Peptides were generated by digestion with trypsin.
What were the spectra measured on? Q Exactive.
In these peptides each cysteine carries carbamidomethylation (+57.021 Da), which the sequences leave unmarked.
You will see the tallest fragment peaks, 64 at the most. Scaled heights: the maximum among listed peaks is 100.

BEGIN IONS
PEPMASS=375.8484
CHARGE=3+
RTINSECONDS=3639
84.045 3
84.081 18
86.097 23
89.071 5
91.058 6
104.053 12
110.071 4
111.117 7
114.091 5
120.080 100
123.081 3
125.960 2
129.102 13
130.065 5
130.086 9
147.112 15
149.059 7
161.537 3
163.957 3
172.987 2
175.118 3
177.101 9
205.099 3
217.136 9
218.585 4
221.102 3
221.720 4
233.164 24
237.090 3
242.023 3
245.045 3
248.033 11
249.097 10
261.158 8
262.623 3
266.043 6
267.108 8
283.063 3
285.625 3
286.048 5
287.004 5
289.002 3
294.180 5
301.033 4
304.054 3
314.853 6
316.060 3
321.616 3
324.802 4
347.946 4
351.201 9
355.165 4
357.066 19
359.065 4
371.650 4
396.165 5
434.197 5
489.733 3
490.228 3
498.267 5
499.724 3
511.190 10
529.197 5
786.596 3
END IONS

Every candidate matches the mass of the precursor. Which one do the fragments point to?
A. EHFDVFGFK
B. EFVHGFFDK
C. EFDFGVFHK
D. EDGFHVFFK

A, i.e. EHFDVFGFK. Tally of matched b and y ions: 6 for A, 2 for B, 2 for C and 3 for D.

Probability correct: 0.99
Assigned peaks:
ion	m/z
y1	147.112
y2	294.180
y3	351.201
y4	498.267
b2	267.108
b4	529.197
y1-H2O	129.102
y1-NH3	130.086
y8-NH3^2	490.228
b2-H2O	249.097
b3-H2O	396.165
b4-H2O	511.190
E-H2O immonium	84.045
K-NH3 immonium	84.081
H immonium	110.071
F immonium	120.080